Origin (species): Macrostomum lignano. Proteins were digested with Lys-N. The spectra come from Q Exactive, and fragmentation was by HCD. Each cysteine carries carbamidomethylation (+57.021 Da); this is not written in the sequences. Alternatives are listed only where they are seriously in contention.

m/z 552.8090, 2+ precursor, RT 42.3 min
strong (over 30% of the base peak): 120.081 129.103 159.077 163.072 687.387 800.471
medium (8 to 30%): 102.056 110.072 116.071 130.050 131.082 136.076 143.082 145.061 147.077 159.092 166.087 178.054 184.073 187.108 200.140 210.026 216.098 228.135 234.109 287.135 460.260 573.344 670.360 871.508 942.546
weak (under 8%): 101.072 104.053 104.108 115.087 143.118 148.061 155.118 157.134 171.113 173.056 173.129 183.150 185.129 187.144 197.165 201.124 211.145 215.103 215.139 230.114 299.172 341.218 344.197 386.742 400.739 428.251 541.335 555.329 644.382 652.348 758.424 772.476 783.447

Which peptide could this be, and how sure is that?
KMSLLNIAASG, probability 0.99

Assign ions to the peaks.
163.07: y(2) | 687.39: b(6) | 800.47: b(7) | 159.08: int(AS) | 670.36: b(6)-NH3 | 228.14: int(LN) | 871.51: b(8) | 216.10: y(3)-H2O | 145.06: y(2)-H2O | 573.34: b(5) | 131.08: int(AS-CO) | 234.11: y(3) | 200.14: int(LN-CO) | 460.26: b(4) | 287.14: y(4)-H2O | 143.08: int(AA) | 942.55: b(9) | 201.12: int(SL) | 299.17: int(NIA) | 341.22: int(LLN) | 428.25: int(SLLN) | 400.74: b(7)++ | 344.20: b(6)++ | 104.05: immonium M | 115.09: int(AA-CO) | 173.13: int(SL-CO) | 772.48: a(7) | 185.13: int(IA) | 783.45: b(7)-NH3 | 555.33: b(5)-H2O | 230.11: int(AAS) | 157.13: int(IA-CO)

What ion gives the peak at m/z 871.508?
m/z 871.508 is due to b(8), that is, the first 8 residues (KMSLLNIA), charge 1+.

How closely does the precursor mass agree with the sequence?
From the calculated m/z, 552.8077, an error of +2.3 ppm follows.